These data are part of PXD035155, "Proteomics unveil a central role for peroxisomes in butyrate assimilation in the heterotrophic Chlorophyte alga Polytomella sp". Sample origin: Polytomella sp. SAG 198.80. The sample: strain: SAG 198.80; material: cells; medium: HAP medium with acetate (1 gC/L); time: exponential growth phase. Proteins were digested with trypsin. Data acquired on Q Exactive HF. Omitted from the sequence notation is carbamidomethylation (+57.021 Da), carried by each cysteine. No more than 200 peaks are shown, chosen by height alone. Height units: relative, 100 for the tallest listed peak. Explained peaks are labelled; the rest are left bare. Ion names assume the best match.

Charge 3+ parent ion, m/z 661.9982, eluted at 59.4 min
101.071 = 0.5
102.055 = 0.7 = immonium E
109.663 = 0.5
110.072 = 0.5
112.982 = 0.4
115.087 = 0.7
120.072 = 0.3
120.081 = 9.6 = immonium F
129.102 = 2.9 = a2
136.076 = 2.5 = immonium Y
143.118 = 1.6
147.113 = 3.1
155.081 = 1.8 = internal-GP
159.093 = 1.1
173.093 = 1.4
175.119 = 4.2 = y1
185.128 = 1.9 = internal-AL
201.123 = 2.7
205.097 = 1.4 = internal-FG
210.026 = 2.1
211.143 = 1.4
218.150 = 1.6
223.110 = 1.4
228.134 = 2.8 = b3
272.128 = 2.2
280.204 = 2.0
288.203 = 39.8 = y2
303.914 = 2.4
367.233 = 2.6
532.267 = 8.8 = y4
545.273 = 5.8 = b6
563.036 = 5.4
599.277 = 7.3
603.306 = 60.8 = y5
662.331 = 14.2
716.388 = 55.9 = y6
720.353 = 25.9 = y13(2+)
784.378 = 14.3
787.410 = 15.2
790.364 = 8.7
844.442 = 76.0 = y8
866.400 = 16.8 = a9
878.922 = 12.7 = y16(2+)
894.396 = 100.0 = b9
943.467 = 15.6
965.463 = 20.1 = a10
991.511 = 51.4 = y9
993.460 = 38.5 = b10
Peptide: VGAGPYPTEVFGALAEDLR, carrying a sodium ion in place of a proton (+21.982 Da) at an undetermined site
Probability: 90%
From protein: Adenylosuccinate synthetase (PPAR00522_LOCUS1097, A0A7S0UPU2) | Position in protein: 321-339